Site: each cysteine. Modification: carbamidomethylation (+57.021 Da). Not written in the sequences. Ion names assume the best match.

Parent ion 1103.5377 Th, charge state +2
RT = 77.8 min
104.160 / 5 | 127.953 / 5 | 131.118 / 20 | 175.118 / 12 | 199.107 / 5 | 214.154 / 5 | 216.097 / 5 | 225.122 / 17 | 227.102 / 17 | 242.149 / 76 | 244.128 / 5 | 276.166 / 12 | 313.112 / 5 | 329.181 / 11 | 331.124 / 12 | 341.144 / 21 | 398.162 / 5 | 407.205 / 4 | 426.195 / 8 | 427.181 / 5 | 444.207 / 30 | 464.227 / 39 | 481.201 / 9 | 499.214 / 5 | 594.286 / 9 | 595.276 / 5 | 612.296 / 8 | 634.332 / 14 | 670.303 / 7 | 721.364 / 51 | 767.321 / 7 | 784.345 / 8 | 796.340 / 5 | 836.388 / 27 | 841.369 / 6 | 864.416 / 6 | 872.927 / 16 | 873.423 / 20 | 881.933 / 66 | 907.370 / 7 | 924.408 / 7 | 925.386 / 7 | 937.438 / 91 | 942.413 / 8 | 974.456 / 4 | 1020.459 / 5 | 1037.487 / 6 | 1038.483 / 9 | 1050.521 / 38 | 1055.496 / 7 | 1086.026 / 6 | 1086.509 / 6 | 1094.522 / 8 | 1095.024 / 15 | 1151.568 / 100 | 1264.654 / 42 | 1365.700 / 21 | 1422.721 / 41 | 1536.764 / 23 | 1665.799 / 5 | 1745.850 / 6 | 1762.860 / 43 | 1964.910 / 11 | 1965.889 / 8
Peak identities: [(175.118, "y1"), (199.107, "int PE-CO"), (214.154, "a2"), (216.097, "int QS"), (225.122, "b2-NH3"), (227.102, "int PE"), (242.149, "b2"), (276.166, "y2"), (313.112, "int QSD-H2O"), (329.181, "b3"), (331.124, "int QSD"), (341.144, "int PEN"), (407.205, "y3"), (426.195, "b4-H2O"), (427.181, "b4-NH3"), (444.207, "b4"), (464.227, "y4"), (499.214, "int PENGT"), (612.296, "int PENGTI"), (634.332, "y6"), (670.303, "b6"), (721.364, "y7"), (767.321, "b7-NH3"), (784.345, "b7"), (836.388, "y8"), (841.369, "b8"), (872.927, "y17-H2O²⁺"), (873.423, "y17-NH3²⁺"), (881.933, "y17²⁺"), (924.408, "b9-H2O"), (925.386, "b9-NH3"), (937.438, "y9"), (942.413, "b9"), (974.456, "y19-NH3²⁺"), (1037.487, "b10-H2O"), (1050.521, "y10"), (1055.496, "b10"), (1094.522, "precursor-H2O²⁺"), (1095.024, "precursor-NH3²⁺"), (1151.568, "y11"), (1264.654, "y12"), (1365.700, "y13"), (1422.721, "y14"), (1536.764, "y15"), (1665.799, "y16"), (1762.860, "y17"), (1964.910, "y19")]
Candidate peptides:
- IQSDPENGTITITDSGIGMTR - 0.99
Mods: none
Formula: C90H152N26O36S
Mass error: +1.1 ppm
Matched intensity: 89%
Cleavages seen: 18 of 20

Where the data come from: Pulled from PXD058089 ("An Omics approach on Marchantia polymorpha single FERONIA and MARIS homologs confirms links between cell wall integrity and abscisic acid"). Sample species: Marchantia polymorpha. Conditions of this sample: run type: fraction series; material: thallus with rhizoids; pooled conditions: Tak-1, Tak-2, Mpfer-1, Mpmri-1; extract: strong cation exchange fractionation; fraction: SCX fraction 5. Peptides were produced with trypsin as the protease. Spectra were acquired by HCD fragmentation; the instrument was Q Exactive Plus.